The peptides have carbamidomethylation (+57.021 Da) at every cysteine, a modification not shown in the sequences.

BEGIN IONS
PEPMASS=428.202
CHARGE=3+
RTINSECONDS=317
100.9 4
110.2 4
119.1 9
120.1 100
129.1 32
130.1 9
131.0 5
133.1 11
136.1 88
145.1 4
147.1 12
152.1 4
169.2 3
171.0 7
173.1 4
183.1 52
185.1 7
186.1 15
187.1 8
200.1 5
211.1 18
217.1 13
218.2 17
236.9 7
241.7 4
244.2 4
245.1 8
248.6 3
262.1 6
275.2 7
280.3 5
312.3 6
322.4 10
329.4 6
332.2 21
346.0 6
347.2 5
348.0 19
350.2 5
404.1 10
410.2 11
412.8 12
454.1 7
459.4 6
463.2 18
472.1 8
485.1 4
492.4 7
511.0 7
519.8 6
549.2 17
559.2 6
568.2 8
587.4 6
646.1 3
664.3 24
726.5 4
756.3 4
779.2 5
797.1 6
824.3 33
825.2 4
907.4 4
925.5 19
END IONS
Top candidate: FPLTCDGCGKK, firm
Mods: only the fixed ones | Explained intensity: 40% | Bonds covered: 8 of 10 | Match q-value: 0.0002 | Residues the ladder does not order: G7-C8, G9-K10
Assigned peaks:
- 147.1: y1
- 332.2: y3
- 549.2: y5
- 664.3: y6
- 824.3: y7
- 412.8: y7++
- 463.2: y8++
- 519.8: y9++
- 568.2: y10++
- 245.1: b2
- 459.4: b4
- 129.1: y1-H2O
- 907.4: y8-H2O
- 217.1: a2
- 120.1: imm(F)
- 825.2: y7 M+1

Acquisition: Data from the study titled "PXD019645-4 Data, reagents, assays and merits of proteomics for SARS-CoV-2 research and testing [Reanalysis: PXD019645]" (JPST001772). Protein cleavage by trypsin. The instrument used was Orbitrap Fusion Lumos. Low-resolution MS/MS; allow 0.5 m/z on fragment masses.